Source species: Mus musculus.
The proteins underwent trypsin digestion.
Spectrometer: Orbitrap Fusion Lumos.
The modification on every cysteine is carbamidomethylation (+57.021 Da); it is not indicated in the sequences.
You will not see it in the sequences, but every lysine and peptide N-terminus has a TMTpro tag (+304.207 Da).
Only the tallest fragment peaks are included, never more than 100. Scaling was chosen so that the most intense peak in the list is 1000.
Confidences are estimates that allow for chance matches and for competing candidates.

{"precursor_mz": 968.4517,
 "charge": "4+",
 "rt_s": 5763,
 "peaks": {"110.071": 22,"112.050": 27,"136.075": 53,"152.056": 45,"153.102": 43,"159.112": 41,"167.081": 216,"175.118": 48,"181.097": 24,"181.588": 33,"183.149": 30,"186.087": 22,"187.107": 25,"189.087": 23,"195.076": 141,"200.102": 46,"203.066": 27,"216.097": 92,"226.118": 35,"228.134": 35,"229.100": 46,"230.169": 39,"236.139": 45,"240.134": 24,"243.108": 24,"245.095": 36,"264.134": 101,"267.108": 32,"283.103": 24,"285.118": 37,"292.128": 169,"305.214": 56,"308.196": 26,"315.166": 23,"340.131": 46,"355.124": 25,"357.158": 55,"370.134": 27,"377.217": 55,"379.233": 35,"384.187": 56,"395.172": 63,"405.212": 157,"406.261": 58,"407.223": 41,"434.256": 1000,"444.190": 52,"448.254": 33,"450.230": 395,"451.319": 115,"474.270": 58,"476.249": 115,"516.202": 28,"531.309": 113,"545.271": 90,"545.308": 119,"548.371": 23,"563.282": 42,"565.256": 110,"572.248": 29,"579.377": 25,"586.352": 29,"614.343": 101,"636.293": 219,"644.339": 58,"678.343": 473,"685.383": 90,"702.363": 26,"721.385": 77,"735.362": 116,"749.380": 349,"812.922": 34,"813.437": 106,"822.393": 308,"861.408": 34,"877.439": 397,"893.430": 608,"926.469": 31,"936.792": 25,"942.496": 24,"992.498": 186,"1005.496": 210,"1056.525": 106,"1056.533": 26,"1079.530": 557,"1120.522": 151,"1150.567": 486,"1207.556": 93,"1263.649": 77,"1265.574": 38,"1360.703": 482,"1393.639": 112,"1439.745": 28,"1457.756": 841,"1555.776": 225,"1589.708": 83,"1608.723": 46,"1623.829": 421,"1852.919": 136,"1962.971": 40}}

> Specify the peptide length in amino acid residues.
The peptide is 34 residues long.

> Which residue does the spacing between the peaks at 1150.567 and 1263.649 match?
It works out to 113.082, which fits leucine or isoleucine (L/I) (residue mass 113.084).

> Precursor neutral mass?
Taking the proton mass 1.00728 off the m/z and then multiplying by 4 gives 3869.778 Da.

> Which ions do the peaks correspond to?
* 175.118 = y1
* 450.230 = y4
* 565.256 = y5
* 636.293 = y6
* 735.362 = y7
* 822.393 = y8
* 893.430 = y9
* 992.498 = y10
* 1079.530 = y11
* 1150.567 = y12
* 1263.649 = y13
* 1360.703 = y14
* 1457.756 = y15
* 861.408 = y17^2
* 434.256 = b1
* 531.309 = b2
* 678.343 = b3
* 749.380 = b4
* 877.439 = b5
* 1005.496 = b6
* 1120.522 = b7
* 1207.556 = b8
* 1439.745 = y15-H2O
* 1623.829 = y17-H3PO4
* 926.469 = y19-H3PO4^2
* 614.343 = b3-CH4SO
* 685.383 = b4-CH4SO
* 813.437 = b5-CH4SO
* 1056.525 = b7-CH4SO
* 1589.708 = b12-H2O
* 406.261 = a1
* 721.385 = a4
* 159.112 = int. SV-CO
* 186.087 = int. GQ
* 187.107 = int. SV
* 189.087 = int. TS
* 200.102 = int. AQ
* 203.066 = int. DS
* 216.097 = int. NT
* 226.118 = int. QP
* 228.134 = int. VQ
* 229.100 = int. PM
* 243.108 = int. QN
* 245.095 = int. PM(ox)
* 308.196 = int. PPL
* 315.166 = int. SVQ
* 357.158 = int. QPM
* 379.233 = int. PPLA
* 444.190 = int. PM(ox)AQ
* 572.248 = int. PM(ox)AQQ
* 305.214 = tag ion

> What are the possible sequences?
1. EPM(ox)AQQDSGQNTSVQPMPS(ph)PPLASVASVADSSTR: 0.99

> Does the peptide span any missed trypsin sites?
Missed cleavages: none.

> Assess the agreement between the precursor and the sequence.
The error is +0.1 ppm relative to the theoretical m/z of 968.4516.

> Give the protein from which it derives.
Death domain-associated protein 6 (Daxx, O35613), residues 651 to 684.

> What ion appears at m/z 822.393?
m/z 822.393, ion y8, the last 8 residues (SVADSSTR), charge 1+.